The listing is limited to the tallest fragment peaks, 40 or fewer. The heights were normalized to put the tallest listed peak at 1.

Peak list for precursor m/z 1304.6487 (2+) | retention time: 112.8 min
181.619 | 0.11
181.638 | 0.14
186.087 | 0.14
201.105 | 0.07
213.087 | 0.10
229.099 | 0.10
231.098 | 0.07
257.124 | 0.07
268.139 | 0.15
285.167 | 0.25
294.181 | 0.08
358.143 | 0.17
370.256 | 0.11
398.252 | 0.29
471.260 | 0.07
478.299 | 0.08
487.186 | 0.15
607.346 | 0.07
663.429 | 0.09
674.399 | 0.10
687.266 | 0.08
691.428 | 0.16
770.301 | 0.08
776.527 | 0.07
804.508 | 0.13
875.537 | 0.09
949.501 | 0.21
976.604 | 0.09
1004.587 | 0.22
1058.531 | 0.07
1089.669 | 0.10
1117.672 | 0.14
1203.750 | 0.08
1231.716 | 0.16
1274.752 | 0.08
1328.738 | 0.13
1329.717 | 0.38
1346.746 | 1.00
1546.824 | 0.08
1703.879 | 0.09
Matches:
- QRIPPVLAELNDPMEEAETIANAS	0.90
Calculated monoisotopic mass: 2607.2850 Da | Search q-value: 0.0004 | Observed mass: 2607.283 Da | Residues whose order the peaks leave open: Q1-R2, P4-V6, A8-E9, P13-E15, E16-S24
Peaks accounted for:
  186.09 internal AN
  201.11 internal PM-CO
  213.09 internal DP
  229.10 internal PM
  231.10 internal ET
  257.12 internal ANA
  268.14 b2-NH3+
  285.17 b2+
  294.18 internal PPV
  358.14 internal PME
  370.26 a3+
  398.25 b3+
  478.30 internal PPVLA
  487.19 internal PMEE
  607.35 internal PPVLAE
  663.43 a6+
  674.40 b6-NH3+
  687.27 internal PMEEAE
  691.43 b6+
  804.51 b7+
  1004.59 b9+
  1058.53 b19-H2O++
  1117.67 b10+
  1231.72 b11+
  1328.74 b12-H2O+
  1329.72 b12-NH3+
  1346.75 b12+
  1703.88 b15+

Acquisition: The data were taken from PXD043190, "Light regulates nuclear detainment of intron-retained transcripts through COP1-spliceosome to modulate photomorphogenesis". Source species: Arabidopsis thaliana. The proteins underwent trypsin digestion. Fragmentation was carried out by HCD, with Orbitrap Fusion as the instrument.